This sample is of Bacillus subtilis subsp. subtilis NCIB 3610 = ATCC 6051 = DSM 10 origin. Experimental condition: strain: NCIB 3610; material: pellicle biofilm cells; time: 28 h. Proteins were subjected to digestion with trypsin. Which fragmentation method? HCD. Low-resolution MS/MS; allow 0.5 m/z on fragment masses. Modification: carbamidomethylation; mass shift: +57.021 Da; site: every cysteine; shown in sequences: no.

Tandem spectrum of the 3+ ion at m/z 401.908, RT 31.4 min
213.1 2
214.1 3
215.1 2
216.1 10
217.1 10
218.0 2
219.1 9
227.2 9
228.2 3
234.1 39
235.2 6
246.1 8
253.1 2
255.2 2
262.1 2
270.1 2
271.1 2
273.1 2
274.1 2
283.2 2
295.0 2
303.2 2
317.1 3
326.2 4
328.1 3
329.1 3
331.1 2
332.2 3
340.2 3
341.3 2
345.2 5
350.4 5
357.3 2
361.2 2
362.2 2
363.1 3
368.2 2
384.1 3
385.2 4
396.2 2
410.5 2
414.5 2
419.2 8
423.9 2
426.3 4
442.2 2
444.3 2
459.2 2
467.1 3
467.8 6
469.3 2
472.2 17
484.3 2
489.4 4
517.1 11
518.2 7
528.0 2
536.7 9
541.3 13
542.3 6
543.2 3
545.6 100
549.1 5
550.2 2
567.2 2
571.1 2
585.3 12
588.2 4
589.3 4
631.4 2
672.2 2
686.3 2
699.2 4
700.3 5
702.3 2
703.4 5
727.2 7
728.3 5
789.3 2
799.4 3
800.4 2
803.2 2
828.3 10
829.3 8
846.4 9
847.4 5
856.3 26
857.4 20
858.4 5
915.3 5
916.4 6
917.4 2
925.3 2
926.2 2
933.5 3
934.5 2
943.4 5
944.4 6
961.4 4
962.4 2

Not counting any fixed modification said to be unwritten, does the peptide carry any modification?
No, there is none to report.

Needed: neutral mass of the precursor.
(m/z − 1.00728) × 3 = 1202.702 Da.

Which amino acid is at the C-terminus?
Lysine, written K.

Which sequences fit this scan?
ILMGGTLVSGKK
Estimated probability: 98%

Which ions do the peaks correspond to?
227.2: b2
332.2: y3
419.2: y4
472.2: b5
536.7: y11-H2O^2
545.6: y11^2
631.4: y6
686.3: b7
846.4: y9
847.4: y9+i

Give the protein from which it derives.
Uncharacterized lipoprotein YjhA (yjhA, O34725), residues 154 to 165.

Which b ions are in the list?
b2, b5 and b7.